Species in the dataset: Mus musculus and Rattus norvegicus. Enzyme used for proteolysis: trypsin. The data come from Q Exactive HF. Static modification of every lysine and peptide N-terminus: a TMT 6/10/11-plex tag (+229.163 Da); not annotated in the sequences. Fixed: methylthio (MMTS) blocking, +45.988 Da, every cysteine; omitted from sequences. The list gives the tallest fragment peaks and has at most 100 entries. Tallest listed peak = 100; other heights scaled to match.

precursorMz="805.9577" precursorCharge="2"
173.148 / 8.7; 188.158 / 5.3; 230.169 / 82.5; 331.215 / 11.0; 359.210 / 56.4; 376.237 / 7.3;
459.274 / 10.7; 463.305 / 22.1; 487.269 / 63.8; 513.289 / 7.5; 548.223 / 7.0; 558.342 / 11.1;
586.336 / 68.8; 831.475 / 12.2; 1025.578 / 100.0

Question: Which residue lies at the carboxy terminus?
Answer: Lysine, symbol K.

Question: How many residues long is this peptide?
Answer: 11 residues long.

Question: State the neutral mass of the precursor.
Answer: 1609.901 Da, i.e. (m/z − 1.00728) × 2.

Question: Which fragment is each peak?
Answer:
230.169 whole tag
331.215 a1
359.210 b1
459.274 a2
463.305 y2
487.269 b2
513.289 y8++
558.342 a3
586.336 b3
831.475 y6
1025.578 y8

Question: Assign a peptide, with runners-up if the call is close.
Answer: EQVPPPAAESK - 99%